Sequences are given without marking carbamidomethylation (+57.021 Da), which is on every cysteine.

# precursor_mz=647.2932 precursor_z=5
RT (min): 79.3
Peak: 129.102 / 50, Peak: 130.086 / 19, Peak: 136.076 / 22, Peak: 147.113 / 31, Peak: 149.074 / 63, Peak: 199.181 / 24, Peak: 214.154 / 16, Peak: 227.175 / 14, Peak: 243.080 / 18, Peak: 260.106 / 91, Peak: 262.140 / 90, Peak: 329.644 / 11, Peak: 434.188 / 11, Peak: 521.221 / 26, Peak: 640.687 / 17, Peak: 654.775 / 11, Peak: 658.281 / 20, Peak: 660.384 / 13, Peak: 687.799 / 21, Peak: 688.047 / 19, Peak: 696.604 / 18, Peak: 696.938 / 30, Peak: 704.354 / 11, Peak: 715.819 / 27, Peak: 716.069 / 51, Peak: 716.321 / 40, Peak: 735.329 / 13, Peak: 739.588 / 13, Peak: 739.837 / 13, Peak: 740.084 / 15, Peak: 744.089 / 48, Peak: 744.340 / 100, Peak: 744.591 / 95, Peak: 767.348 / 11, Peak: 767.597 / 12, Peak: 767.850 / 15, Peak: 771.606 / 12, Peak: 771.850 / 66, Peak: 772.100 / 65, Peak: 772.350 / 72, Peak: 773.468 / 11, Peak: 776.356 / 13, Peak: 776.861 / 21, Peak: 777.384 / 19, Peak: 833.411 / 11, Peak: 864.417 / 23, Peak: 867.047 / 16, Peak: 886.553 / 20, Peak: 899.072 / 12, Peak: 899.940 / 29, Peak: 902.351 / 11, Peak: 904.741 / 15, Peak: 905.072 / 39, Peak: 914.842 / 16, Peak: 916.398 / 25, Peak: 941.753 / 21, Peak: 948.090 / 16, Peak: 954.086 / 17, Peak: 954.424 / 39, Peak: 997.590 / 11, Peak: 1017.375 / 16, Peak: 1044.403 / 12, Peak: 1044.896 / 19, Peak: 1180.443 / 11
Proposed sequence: MQILVERFKPYCN(-17.03)FDKYDEDHSGDDK (likely, 70%)
Observed mass: 3231.430 Da
Fragment matches:
Peak: 129.102 / 50 <y1-H2O+>, Peak: 130.086 / 19 <y1-NH3+>, Peak: 136.076 / 22 <imm(Y)>, Peak: 147.113 / 31 <y1+>, Peak: 149.074 / 63 <unassigned>, Peak: 199.181 / 24 <unassigned>, Peak: 214.154 / 16 <unassigned>, Peak: 227.175 / 14 <unassigned>, Peak: 243.080 / 18 <b2-NH3+>, Peak: 260.106 / 91 <b2+>, Peak: 262.140 / 90 <y2+>, Peak: 329.644 / 11 <y6++>, Peak: 434.188 / 11 <y4+>, Peak: 521.221 / 26 <y5+>, Peak: 640.687 / 17 <unassigned>, Peak: 654.775 / 11 <y11++>, Peak: 658.281 / 20 <y6+>, Peak: 660.384 / 13 <unassigned>, Peak: 687.799 / 21 <unassigned>, Peak: 688.047 / 19 <unassigned>, Peak: 696.604 / 18 <y17+++>, Peak: 696.938 / 30 <y17+++ M+1>, Peak: 704.354 / 11 <unassigned>, Peak: 715.819 / 27 <unassigned>, Peak: 716.069 / 51 <unassigned>, Peak: 716.321 / 40 <unassigned>, Peak: 735.329 / 13 <unassigned>, Peak: 739.588 / 13 <unassigned>, Peak: 739.837 / 13 <unassigned>, Peak: 740.084 / 15 <unassigned>, Peak: 744.089 / 48 <unassigned>, Peak: 744.340 / 100 <unassigned>, Peak: 744.591 / 95 <unassigned>, Peak: 767.348 / 11 <unassigned>, Peak: 767.597 / 12 <unassigned>, Peak: 767.850 / 15 <unassigned>, Peak: 771.606 / 12 <unassigned>, Peak: 771.850 / 66 <unassigned>, Peak: 772.100 / 65 <unassigned>, Peak: 772.350 / 72 <unassigned>, Peak: 773.468 / 11 <unassigned>, Peak: 776.356 / 13 <unassigned>, Peak: 776.861 / 21 <unassigned>, Peak: 777.384 / 19 <unassigned>, Peak: 833.411 / 11 <unassigned>, Peak: 864.417 / 23 <unassigned>, Peak: 867.047 / 16 <unassigned>, Peak: 886.553 / 20 <unassigned>, Peak: 899.072 / 12 <unassigned>, Peak: 899.940 / 29 <unassigned>, Peak: 902.351 / 11 <y8+>, Peak: 904.741 / 15 <b21+++>, Peak: 905.072 / 39 <b21+++ M+1>, Peak: 914.842 / 16 <unassigned>, Peak: 916.398 / 25 <y22+++>, Peak: 941.753 / 21 <unassigned>, Peak: 948.090 / 16 <unassigned>, Peak: 954.086 / 17 <y23+++>, Peak: 954.424 / 39 <y23+++ M+1>, Peak: 997.590 / 11 <unassigned>, Peak: 1017.375 / 16 <y9+>, Peak: 1044.403 / 12 <y17++>, Peak: 1044.896 / 19 <y17++ M+1>, Peak: 1180.443 / 11 <y10+>

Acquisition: Protease for the digest: trypsin. The measurements used Orbitrap Exploris 480 as the mass spectrometer and HCD for fragmentation.